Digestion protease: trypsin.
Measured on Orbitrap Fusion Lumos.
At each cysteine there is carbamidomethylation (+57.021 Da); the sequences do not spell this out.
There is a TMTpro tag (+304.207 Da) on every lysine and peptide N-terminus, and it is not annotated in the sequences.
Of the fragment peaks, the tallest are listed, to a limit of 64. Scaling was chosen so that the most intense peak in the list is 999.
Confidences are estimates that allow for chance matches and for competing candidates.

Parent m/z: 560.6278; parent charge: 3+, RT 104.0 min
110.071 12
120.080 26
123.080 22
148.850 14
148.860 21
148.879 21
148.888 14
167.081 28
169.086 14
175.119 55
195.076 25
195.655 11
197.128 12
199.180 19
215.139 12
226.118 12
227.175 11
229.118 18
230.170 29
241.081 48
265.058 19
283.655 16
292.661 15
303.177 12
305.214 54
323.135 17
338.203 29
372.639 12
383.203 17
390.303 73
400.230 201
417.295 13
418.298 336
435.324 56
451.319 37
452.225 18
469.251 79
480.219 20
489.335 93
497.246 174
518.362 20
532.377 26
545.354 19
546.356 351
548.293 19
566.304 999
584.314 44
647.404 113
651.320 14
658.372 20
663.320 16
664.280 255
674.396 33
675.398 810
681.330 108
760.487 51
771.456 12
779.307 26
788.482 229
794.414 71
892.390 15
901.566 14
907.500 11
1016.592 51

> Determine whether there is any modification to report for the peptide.
Yes. Modification list: phosphorylation on S8.

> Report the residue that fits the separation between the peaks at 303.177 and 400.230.
They sit 97.053 apart, and that matches proline (P) (residue mass 97.053).

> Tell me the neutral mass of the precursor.
The m/z less the proton mass (1.00728), all multiplied by 3, is 1678.862 Da.

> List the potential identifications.
LQELLDPS(ph)PQR - 0.99

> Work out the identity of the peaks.
ion	m/z
y1	175.119
y2	303.177
y3	400.230
y5	664.280
y6	779.307
y7	892.390
b1	418.298
b2	546.356
b3	675.398
b4	788.482
b5	901.566
b6	1016.592
y3-NH3	383.203
y4-H3PO4	469.251
y5-H3PO4	566.304
y5-H3PO4++	283.655
y6-H3PO4	681.330
y7-H3PO4	794.414
y8-H3PO4	907.500
b3-NH3	658.372
b4-NH3	771.456
a1	390.303
a2	518.362
a3	647.404
a4	760.487
int LL-CO	199.180
int PQ	226.118
int LL	227.175
int LD	229.118
int PS(ph)	265.058
whole tag	305.214

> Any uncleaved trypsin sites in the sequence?
Missed cleavages: none.